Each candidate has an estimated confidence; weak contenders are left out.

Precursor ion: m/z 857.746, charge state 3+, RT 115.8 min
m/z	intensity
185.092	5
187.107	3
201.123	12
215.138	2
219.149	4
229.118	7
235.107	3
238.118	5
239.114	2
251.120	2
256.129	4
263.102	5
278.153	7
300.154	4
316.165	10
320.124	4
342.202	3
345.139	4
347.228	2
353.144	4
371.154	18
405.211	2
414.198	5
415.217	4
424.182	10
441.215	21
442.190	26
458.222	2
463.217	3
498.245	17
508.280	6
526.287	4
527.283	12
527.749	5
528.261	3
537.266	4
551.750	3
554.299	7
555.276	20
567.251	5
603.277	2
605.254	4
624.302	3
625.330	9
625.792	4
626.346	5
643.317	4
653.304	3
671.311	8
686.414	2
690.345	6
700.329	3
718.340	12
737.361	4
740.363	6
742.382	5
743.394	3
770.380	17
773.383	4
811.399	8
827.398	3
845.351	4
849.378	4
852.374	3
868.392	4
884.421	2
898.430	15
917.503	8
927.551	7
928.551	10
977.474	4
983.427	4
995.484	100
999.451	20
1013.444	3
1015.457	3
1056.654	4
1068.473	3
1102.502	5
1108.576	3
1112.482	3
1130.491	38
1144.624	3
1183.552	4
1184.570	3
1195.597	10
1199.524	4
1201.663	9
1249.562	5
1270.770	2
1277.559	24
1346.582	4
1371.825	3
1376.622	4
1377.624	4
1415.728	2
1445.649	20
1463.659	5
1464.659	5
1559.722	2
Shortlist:
1) FDGITHVGGDMFVSIPSADAIYMK	confident
Intensity explained: 68% | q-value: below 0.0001 | Organism: Glycine max | Neutral mass: 2570.216 Da
Fragment annotation: [(278.153, "y2"), (441.215, "y3"), (554.299, "y4"), (625.330, "y5"), (740.363, "y6"), (811.399, "y7"), (898.430, "y8"), (995.484, "y9"), (498.245, "y9²⁺"), (1108.576, "y10"), (1195.597, "y11"), (263.102, "b2"), (320.124, "b3"), (671.311, "b6"), (770.380, "b7"), (827.398, "b8"), (884.421, "b9"), (999.451, "b10"), (1130.491, "b11"), (1277.559, "b12"), (1376.622, "b13"), (1463.659, "b14"), (537.266, "y4-NH3"), (977.474, "y9-H2O"), (653.304, "b6-H2O"), (1112.482, "b11-H2O"), (1445.649, "b14-H2O"), (235.107, "a2"), (643.317, "a6"), (742.382, "a7"), (1102.502, "a11"), (1249.562, "a12"), (185.092, "int PS"), (187.107, "int VS"), (201.123, "int SI"), (215.138, "int IT"), (238.118, "int PSA-H2O"), (239.114, "int TH"), (256.129, "int PSA"), (300.154, "int DAI"), (345.139, "int SADA"), (371.154, "int PSAD"), (442.190, "int PSADA"), (463.217, "int DAIY"), (555.276, "int PSADAI"), (1377.624, "b13 M+1"), (1464.659, "b14 M+1")]

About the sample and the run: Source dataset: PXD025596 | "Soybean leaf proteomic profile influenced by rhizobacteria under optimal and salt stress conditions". Species: Glycine max. Recorded for this sample: material: leaf; setting: growth chamber, vermiculite; time: 28 days after planting. The peptides come from proteins digested with trypsin. The mass spectrometer used for acquisition was Q Exactive HF.